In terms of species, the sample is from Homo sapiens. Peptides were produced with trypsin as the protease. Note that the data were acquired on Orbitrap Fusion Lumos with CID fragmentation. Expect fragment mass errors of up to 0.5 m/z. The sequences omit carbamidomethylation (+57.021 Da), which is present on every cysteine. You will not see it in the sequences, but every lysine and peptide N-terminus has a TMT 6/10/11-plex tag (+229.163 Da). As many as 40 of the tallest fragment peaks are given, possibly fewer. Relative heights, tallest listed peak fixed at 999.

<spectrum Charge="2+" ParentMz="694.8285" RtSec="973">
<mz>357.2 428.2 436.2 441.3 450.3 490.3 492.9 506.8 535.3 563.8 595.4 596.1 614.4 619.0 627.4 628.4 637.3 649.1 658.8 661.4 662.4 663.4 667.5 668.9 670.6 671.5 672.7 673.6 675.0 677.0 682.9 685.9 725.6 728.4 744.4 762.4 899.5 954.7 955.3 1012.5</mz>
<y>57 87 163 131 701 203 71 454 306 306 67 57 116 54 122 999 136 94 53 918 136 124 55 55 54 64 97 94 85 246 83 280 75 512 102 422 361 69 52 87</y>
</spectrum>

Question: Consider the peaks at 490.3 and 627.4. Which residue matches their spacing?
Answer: The peaks are 137.1 apart, matching histidine (H) with residue mass 137.1.

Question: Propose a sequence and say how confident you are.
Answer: STAGDTHLGGED [99%]

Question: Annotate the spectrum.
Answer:
b7++ 450.3
y5 490.3
b8++ 506.8
b9++ 535.3
b10++ 563.8
y6 627.4
b11++ 628.4
b5 661.4
b5 M+1 662.4
prec-H2O++ 685.9
y7 728.4
b6-H2O 744.4
b6 762.4
b7 899.5
b8 1012.5